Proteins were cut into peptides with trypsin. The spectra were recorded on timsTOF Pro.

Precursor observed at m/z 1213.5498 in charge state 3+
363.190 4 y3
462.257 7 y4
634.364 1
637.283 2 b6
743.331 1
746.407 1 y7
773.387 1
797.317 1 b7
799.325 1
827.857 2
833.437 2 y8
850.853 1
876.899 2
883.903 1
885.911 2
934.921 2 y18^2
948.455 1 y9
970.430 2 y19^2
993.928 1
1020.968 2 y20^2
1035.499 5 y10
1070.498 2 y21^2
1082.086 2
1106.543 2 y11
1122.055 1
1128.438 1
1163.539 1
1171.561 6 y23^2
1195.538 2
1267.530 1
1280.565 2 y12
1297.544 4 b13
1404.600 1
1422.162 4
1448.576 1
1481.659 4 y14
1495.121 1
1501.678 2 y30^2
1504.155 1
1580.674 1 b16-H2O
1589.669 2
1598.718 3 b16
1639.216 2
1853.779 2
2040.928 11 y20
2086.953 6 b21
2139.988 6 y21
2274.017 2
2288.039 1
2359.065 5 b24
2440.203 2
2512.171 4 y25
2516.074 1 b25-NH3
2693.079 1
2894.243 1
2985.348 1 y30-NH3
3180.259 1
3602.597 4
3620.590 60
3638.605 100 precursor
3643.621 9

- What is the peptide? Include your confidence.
  TYTDGVC[Carbamidomethyl]GSGEAVTTVTASQTANSC[Propionamide]ASDSNGIVDTK
Estimated confidence: 90%